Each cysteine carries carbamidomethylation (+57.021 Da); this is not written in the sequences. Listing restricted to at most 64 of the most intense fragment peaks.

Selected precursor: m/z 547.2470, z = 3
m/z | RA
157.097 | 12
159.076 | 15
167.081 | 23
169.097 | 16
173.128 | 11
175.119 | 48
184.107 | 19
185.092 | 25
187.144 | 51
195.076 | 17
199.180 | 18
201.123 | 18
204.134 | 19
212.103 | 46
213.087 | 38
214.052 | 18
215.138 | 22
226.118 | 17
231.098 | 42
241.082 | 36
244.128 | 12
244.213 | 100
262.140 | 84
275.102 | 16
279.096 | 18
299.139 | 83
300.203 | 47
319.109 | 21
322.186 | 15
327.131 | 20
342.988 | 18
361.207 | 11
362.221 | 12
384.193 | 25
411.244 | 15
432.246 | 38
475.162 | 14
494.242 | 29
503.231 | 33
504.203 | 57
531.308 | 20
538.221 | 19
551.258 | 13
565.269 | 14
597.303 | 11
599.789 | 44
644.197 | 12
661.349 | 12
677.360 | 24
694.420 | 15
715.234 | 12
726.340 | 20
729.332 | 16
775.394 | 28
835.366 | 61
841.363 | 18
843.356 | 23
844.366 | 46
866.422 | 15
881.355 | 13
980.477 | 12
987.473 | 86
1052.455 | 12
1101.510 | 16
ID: YYDPNPDERIDDK
Assignment confidence: 0.99
Precursor mass error: +1.8 ppm | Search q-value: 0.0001 | Source protein: Vacuolar proton pump subunit B (EHI_189850, A0A8U0WP39) | Residues: 480-492 | Organism: Entamoeba histolytica | Order taken from the database: P6-D7, E8-D11, D12-K13
Fragment ions: 244.128 y2-18, 262.140 y2, 299.139 a2, 327.131 b2, 494.242 y8^2, 551.258 y9^2, 599.789 y10^2, 726.340 internal-PDERID, 775.394 y6, 987.473 y8, 1101.510 y9

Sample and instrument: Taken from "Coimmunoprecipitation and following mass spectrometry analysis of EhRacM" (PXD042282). Derived from Entamoeba histolytica HM-1:IMSS. Sample details: strain: HM-1:IMSS; material: trophozoites; genotype: empty vector (pEhEx-HA mock); treatment: DSP crosslinking; medium: BIS medium; extract: anti-HA co-immunoprecipitation eluate. Proteolysis: trypsin. Measured on Orbitrap Fusion Lumos.